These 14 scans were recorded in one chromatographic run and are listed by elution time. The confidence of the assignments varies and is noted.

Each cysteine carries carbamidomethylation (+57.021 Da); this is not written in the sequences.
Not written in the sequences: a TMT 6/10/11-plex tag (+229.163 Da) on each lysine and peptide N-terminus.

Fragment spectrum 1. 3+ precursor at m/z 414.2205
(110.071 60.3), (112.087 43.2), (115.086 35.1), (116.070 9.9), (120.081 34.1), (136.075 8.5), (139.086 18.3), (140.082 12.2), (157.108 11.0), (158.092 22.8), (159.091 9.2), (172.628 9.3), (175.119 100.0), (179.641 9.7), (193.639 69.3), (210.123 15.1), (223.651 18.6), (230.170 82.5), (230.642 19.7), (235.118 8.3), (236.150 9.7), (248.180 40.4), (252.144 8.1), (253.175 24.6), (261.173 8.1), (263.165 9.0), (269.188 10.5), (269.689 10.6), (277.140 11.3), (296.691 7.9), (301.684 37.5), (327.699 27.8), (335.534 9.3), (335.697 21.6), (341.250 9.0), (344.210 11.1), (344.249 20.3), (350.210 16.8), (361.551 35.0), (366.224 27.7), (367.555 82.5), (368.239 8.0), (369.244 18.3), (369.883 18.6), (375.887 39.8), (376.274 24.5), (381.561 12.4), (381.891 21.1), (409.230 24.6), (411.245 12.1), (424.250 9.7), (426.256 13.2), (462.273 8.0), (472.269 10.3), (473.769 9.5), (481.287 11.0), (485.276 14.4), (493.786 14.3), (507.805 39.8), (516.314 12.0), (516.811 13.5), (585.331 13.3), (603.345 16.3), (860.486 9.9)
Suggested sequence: unidentified

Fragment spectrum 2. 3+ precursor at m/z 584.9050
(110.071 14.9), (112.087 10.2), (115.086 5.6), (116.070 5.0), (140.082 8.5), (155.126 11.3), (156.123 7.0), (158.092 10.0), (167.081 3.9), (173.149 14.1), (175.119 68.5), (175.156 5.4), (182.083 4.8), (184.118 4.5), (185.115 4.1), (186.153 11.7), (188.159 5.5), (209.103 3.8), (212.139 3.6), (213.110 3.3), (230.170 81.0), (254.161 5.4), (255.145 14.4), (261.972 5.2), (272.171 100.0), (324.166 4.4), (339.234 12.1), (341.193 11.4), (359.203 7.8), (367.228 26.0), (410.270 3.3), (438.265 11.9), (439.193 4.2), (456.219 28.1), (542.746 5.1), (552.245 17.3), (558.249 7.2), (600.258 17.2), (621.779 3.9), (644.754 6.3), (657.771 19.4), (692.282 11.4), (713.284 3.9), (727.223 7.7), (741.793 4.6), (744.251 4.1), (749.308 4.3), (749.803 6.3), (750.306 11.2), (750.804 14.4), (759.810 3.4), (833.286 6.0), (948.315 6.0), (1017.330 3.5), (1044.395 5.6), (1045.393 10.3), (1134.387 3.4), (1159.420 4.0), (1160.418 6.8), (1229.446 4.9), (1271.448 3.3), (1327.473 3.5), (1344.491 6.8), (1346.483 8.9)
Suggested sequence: not identified

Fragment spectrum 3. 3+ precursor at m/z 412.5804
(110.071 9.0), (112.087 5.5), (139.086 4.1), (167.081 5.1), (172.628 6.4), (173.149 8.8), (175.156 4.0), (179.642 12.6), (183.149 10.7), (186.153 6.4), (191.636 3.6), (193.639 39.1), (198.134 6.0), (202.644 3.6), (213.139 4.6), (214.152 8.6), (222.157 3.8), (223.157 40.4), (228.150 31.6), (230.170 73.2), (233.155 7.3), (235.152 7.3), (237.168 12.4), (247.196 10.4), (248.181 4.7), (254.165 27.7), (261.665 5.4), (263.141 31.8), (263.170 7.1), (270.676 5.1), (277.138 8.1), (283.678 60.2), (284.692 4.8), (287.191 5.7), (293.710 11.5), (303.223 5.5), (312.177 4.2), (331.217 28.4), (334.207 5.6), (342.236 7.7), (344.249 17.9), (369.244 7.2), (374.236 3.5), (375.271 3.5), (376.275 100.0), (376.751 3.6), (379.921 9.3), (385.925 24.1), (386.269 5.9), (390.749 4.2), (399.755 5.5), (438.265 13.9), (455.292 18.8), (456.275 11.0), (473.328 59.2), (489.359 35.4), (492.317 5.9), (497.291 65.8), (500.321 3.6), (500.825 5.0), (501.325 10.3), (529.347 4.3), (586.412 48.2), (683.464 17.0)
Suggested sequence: M[Oxidation]AAMPLK
Reliability: 15%
Competing matches: MAAM[Oxidation]PLK, 10%
Too few site-determining ions to place the modification firmly.
Peaks accounted for, taking the likeliest candidate:
mz,ion
230.170,cleaved tag
293.710,y3^2
376.275,y1
489.359,y2
586.412,y3

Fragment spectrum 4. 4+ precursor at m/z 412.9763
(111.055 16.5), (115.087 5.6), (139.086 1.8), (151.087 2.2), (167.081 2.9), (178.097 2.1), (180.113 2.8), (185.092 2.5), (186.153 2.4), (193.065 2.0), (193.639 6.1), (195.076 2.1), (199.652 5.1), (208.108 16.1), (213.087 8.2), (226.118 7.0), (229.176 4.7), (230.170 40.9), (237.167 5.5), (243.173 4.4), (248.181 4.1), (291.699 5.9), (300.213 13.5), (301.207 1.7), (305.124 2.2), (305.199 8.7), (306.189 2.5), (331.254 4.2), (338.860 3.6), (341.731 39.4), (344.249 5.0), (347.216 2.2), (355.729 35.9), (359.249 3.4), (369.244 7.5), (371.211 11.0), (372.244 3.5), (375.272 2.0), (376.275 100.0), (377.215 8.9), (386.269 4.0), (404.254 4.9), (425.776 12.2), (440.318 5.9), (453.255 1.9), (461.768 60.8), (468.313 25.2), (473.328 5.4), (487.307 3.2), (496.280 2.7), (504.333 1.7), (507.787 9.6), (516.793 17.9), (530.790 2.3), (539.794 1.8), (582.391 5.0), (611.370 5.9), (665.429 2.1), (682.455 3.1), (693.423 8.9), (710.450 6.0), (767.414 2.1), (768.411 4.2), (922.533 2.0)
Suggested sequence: no peptide assigned

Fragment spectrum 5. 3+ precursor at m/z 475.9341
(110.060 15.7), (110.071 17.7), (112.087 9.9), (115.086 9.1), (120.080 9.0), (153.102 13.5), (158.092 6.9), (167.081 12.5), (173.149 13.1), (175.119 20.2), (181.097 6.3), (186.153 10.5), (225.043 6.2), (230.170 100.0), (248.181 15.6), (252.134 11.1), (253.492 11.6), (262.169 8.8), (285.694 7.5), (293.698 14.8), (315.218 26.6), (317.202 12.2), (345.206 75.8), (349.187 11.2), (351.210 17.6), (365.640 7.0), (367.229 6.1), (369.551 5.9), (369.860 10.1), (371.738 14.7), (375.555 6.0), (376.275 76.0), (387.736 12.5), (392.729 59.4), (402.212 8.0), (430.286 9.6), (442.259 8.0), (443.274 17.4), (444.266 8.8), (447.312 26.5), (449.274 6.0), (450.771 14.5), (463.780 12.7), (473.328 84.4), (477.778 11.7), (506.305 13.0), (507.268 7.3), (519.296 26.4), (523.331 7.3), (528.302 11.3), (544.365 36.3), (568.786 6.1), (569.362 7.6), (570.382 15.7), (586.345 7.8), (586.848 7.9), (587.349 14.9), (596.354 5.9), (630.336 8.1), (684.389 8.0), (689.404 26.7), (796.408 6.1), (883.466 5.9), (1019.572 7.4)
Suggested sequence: not identified

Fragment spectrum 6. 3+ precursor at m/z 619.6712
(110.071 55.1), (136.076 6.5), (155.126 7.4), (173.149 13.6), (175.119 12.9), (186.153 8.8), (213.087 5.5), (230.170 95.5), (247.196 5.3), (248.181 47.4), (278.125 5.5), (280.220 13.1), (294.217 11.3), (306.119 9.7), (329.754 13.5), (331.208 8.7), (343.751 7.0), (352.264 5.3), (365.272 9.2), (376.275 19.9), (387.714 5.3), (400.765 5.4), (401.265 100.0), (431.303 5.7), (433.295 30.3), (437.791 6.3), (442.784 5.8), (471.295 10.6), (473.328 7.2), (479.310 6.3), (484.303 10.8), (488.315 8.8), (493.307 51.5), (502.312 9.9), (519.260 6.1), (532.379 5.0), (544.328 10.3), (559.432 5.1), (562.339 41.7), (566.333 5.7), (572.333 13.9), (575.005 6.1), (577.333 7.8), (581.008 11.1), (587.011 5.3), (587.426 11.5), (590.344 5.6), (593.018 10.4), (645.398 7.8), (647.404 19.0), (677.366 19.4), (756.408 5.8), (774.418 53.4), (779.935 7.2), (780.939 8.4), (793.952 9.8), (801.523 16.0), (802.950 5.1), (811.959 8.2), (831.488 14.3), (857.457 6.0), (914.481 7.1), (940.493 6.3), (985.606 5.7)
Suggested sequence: not identified

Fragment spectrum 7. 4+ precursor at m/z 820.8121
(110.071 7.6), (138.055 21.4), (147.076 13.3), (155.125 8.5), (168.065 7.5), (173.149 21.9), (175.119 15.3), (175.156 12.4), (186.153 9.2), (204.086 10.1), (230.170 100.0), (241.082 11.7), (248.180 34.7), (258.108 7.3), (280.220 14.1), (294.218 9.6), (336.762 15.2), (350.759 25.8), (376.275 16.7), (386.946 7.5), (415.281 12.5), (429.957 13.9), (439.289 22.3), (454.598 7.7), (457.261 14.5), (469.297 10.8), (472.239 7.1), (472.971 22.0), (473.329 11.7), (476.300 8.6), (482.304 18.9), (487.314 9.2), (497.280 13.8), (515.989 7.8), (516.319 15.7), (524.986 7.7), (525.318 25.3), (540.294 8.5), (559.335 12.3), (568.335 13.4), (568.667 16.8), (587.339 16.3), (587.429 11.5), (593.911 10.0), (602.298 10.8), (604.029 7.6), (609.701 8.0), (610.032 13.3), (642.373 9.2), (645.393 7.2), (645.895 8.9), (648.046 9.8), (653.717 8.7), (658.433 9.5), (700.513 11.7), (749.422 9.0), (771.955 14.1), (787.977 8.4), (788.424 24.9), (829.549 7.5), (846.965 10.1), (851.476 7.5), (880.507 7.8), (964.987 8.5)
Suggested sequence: unknown

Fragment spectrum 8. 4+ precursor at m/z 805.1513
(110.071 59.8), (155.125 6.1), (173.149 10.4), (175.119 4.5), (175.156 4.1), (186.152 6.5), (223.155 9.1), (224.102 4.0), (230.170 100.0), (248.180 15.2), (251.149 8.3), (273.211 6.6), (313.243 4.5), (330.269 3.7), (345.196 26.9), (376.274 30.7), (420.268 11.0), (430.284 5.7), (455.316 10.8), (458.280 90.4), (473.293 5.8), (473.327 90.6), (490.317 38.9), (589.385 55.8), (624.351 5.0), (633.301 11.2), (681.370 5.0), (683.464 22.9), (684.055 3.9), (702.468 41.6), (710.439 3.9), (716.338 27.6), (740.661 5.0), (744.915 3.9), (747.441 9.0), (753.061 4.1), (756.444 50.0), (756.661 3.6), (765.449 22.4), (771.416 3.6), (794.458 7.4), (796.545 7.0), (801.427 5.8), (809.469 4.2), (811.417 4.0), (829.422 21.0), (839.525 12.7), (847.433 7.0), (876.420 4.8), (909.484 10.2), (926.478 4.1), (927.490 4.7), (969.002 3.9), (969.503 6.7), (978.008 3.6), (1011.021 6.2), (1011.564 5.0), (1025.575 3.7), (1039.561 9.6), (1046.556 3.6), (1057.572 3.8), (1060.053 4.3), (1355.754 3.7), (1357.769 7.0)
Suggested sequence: no peptide assigned

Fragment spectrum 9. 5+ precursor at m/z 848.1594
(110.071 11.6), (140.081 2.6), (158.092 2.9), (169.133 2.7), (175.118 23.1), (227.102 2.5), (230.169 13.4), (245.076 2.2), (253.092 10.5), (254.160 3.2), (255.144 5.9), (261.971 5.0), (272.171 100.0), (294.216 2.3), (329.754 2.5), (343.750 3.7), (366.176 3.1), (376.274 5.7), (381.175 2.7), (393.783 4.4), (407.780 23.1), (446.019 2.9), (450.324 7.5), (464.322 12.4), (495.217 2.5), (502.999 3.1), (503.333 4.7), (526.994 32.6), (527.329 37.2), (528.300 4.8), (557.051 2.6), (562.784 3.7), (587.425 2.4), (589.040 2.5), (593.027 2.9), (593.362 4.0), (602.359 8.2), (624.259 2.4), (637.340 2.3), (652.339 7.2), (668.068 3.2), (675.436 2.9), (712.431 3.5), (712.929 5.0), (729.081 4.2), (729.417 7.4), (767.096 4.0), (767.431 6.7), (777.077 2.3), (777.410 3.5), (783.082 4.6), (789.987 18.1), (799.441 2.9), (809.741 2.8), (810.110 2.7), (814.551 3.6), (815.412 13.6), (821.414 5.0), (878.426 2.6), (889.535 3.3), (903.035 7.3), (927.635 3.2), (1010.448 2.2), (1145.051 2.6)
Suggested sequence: no peptide assigned

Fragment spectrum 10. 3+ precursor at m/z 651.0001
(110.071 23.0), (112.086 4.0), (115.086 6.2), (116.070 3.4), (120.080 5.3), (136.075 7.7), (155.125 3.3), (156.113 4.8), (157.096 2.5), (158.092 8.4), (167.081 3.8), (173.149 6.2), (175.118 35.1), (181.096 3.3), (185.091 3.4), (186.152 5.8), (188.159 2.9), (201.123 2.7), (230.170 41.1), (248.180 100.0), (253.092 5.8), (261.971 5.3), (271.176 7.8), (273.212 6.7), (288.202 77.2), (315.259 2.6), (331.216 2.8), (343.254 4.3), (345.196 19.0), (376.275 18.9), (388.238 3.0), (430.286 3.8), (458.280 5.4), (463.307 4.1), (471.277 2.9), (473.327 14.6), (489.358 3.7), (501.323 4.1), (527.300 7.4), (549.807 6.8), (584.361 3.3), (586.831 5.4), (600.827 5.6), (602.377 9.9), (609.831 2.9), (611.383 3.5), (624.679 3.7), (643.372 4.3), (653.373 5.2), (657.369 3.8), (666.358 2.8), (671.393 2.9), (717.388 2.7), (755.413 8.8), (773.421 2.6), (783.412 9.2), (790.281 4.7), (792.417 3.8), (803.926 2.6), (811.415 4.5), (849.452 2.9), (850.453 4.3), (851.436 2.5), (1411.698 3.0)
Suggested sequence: unidentified

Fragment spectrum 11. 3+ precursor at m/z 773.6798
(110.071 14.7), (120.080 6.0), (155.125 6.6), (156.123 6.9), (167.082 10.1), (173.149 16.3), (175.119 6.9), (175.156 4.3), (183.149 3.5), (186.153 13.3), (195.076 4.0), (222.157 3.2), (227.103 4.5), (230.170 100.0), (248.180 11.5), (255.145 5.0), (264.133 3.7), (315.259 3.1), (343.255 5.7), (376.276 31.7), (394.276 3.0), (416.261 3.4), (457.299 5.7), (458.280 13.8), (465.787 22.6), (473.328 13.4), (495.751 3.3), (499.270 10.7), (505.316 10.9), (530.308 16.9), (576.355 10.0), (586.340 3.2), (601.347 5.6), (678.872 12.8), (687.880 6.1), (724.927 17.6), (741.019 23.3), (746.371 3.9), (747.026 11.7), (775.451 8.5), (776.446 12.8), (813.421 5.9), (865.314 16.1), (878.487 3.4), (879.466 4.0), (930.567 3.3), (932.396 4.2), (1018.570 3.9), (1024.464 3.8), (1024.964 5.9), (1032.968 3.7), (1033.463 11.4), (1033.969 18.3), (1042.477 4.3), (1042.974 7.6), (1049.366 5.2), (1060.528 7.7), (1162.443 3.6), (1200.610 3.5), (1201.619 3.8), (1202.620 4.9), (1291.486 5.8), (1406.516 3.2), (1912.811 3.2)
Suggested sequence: unassigned

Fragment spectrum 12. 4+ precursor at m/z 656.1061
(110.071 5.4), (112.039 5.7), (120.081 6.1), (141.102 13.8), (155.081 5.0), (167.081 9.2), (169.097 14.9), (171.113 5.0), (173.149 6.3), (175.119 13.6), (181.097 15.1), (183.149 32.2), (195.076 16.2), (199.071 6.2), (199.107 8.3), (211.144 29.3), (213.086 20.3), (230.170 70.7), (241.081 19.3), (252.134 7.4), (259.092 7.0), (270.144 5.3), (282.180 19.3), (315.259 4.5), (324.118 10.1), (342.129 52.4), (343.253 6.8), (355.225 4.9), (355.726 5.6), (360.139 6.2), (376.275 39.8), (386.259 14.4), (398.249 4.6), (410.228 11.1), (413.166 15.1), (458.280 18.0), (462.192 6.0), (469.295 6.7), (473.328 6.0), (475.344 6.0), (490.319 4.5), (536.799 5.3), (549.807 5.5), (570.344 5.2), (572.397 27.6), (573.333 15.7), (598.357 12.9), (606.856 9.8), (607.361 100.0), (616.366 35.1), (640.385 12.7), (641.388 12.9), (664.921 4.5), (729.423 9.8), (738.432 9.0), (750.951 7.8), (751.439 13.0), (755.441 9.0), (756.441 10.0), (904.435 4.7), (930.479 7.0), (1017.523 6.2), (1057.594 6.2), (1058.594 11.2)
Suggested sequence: unknown

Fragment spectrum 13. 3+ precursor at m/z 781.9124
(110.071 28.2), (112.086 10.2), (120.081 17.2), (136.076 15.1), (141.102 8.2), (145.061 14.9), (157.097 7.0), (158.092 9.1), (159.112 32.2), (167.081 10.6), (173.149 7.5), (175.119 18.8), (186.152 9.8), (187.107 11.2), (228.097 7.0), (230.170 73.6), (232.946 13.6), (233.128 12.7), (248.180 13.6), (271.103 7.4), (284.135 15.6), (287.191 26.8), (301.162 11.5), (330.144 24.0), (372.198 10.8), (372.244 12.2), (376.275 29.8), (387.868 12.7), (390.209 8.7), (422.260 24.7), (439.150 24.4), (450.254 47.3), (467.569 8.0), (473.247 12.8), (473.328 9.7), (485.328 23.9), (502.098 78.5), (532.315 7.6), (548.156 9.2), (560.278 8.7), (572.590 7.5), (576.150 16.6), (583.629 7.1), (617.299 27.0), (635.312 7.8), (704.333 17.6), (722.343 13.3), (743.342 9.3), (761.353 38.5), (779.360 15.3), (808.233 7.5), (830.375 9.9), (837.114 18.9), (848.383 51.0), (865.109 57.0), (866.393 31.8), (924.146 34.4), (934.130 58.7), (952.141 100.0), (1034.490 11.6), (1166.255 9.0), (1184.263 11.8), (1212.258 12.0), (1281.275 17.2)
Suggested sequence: no confident match

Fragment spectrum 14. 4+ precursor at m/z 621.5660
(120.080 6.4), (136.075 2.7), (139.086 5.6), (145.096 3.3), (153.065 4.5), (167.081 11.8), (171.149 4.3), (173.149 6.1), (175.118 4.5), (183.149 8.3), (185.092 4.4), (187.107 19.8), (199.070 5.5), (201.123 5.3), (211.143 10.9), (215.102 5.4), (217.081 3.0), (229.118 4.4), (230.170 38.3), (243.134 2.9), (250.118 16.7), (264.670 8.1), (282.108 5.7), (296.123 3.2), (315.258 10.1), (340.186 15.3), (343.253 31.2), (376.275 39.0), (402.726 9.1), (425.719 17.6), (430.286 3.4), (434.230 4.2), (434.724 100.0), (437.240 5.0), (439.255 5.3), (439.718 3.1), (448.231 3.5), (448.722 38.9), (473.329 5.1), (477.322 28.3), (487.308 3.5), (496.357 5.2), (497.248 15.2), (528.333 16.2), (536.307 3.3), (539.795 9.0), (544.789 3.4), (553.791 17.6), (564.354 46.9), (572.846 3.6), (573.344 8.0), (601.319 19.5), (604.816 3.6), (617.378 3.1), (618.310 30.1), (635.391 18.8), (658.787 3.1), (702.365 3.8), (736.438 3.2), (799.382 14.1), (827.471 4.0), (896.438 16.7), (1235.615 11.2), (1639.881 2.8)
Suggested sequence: no peptide assigned

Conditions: The sample is from Homo sapiens. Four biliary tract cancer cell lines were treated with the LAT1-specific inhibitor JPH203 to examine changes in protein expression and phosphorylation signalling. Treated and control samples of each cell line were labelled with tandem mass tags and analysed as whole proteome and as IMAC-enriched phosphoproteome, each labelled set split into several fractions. Conditions of this sample: strain: HuCCT1; material: biliary tract cancer cells; extract: IMAC phosphopeptide enrichment. Digestion of the proteins employed trypsin. The spectra were recorded on Q Exactive.